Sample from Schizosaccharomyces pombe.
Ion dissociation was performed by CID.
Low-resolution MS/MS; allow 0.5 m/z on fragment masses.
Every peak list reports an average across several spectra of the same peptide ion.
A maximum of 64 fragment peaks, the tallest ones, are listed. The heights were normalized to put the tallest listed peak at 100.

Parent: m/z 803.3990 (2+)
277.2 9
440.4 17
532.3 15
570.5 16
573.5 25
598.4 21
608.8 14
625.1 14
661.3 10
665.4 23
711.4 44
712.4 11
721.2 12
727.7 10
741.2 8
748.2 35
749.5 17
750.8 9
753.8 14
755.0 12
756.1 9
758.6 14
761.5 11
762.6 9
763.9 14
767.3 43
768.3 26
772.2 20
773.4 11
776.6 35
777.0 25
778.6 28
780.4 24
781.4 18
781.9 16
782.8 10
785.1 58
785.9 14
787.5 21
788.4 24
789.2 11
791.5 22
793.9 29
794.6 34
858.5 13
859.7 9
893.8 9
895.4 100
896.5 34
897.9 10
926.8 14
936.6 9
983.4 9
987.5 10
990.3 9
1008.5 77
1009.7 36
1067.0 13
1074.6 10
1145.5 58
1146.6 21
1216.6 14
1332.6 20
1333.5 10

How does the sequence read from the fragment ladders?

The precursor sits at m/z 803.3990 with charge 2+, so the neutral mass is 1604.783 Da.

y ladder from the C-terminus, baseline water + proton = 19.018:
y 532.3: +513.3 = a gap, not read here
y 661.3: +129.0 = E
y 748.2: +86.9 = S
y 895.4: +147.2 = F
y 1008.5: +113.1 = L/I
y 1145.5: +137.0 = H
y 1216.6: +71.1 = A
Beyond the last y ion, up to the whole peptide (MH+): 389.2 = a gap, not read here

b series read N-terminus first; origin at a proton (1.007):
b2 277.2: +276.2 = a mass that would fit E + F, or E + M(+15.99), or L/I + Y
b 598.4: +321.2 = a gap, not read here
b 711.4: +113.0 = L/I
b 858.5: +147.1 = F
b 1074.6: +216.1 = a mass that would fit C + L/I, or D + T, or E + S
b 1332.6: +258.0 = perhaps E + E
From the last b ion to the whole peptide (MH+ - H2O): 255.2 = a mass that would fit R + V

Between the cleavages of b 277.2 and y 1216.6, by the precursor mass: 113.0 = L/I

Reading, N- to C-terminus: [276.2 Da]LAHLFSE[258.0 Da][255.2 Da] (unresolved stretches are given as masses). Each L may be isoleucine.

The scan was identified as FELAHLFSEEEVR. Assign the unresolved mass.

- FE: calculated 276.111, observed 276.2
- EE: calculated 258.085, observed 258.0
- VR: calculated 255.170, observed 255.2
Calculated mass 1604.783 Da; observed 1604.783 Da.

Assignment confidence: very strong
Ion assignments: 277.2: b2, 532.3: y4, 573.5: y9(2+), 598.4: b5, 608.8: y10(2+), 661.3: y5, 665.4: y11(2+), 711.4: b6, 712.4: b6 M+1, 748.2: y6, 794.6: parent-H2O(2+), 858.5: b7, 895.4: y7, 896.5: y7 M+1, 1008.5: y8, 1074.6: b9, 1145.5: y9, 1146.6: y9 M+1, 1216.6: y10, 1332.6: b11, 1333.5: b11 M+1